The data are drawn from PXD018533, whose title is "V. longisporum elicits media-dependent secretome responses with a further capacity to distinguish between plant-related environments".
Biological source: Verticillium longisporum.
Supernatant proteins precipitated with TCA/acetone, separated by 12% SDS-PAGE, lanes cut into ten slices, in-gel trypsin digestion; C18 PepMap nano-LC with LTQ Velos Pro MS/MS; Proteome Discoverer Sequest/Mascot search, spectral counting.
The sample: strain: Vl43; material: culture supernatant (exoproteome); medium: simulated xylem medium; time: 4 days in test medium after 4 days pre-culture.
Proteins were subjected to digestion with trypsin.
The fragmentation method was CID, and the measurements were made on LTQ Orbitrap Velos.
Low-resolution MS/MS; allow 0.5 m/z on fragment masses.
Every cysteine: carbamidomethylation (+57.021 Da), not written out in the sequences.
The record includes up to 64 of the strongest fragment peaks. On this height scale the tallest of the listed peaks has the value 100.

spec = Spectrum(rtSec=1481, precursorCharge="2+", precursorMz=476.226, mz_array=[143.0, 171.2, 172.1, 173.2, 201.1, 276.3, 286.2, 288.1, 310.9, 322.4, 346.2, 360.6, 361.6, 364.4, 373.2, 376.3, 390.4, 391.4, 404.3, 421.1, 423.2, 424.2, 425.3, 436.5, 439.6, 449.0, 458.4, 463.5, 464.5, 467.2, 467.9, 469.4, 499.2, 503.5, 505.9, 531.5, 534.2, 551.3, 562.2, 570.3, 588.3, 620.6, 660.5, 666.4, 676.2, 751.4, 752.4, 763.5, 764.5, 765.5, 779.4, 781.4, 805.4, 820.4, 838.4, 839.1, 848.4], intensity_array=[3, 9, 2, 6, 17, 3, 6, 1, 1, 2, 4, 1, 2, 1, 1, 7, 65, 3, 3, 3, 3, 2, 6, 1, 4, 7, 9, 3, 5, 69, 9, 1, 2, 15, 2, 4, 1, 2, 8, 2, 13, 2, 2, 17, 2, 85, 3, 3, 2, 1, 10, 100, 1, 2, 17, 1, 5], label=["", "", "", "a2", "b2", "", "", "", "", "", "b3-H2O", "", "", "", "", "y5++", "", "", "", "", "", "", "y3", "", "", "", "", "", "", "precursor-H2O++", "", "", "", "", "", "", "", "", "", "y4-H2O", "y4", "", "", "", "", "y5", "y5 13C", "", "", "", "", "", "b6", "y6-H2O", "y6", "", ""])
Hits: {"LSYYYDK": "almost certain, 99%"}
Elemental formula: C46H62N8O14; Monoisotopic mass: 950.4385 Da; Matched intensity: 41%; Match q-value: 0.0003; Order not shown by the fragments: Y5-D6